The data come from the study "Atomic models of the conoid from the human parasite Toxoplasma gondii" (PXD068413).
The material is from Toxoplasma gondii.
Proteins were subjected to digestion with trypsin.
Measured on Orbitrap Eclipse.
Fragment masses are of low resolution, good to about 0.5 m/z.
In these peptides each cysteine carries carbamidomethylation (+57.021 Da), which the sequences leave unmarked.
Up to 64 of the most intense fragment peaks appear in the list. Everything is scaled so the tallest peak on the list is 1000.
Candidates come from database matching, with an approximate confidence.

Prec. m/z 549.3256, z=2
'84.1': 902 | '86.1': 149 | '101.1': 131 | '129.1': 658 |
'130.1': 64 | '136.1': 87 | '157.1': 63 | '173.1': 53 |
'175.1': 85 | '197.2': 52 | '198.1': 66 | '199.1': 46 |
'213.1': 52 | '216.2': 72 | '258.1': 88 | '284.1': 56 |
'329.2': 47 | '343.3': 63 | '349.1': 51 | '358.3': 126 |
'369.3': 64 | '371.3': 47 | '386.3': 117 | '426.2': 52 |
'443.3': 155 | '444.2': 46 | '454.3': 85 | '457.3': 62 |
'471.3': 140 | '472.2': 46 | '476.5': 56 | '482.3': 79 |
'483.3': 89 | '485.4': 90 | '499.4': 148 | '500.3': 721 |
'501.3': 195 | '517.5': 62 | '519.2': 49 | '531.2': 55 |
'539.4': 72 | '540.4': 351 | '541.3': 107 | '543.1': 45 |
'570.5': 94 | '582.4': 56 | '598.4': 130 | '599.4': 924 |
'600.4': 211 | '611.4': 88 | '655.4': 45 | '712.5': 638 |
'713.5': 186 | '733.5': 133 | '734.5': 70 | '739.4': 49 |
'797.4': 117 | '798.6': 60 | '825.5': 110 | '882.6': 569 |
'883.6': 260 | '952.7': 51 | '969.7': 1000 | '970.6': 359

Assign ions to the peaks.
175.1 (y1), 443.3 (y4), 500.3 (y5), 599.4 (y6), 712.5 (y7), 825.5 (y8), 882.6 (y9), 969.7 (y10), 485.4 (y10++), 216.2 (b2), 386.3 (b4), 499.4 (b5), 598.4 (b6), 655.4 (b7), 157.1 (y1-H2O), 329.2 (y3-NH3), 426.2 (y4-NH3), 483.3 (y5-NH3), 582.4 (y6-NH3), 198.1 (b2-H2O), 369.3 (b4-NH3), 482.3 (b5-NH3), 101.1 (a1), 358.3 (a4), 471.3 (a5), 570.5 (a6), 540.4 (parent-H2O++), 86.1 (L/I immonium), 444.2 (y4 M+1), 501.3 (y5 M+1), 600.4 (y6 M+1), 713.5 (y7 M+1), 883.6 (y9 M+1), 970.6 (y10 M+1)

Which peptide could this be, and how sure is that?
KSGLIVGPNGR 99%

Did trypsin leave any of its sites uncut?
Yes, 1: after K1.

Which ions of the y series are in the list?
y1, y4, y5, y6, y7, y8, y9 and y10.

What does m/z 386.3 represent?
m/z 386.3 = b4; the first 4 residues (KSGL), charge 1+.

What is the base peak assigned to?
Ion: y10. m/z: 969.7. Corresponds to the last 10 residues (SGLIVGPNGR), charge 1+.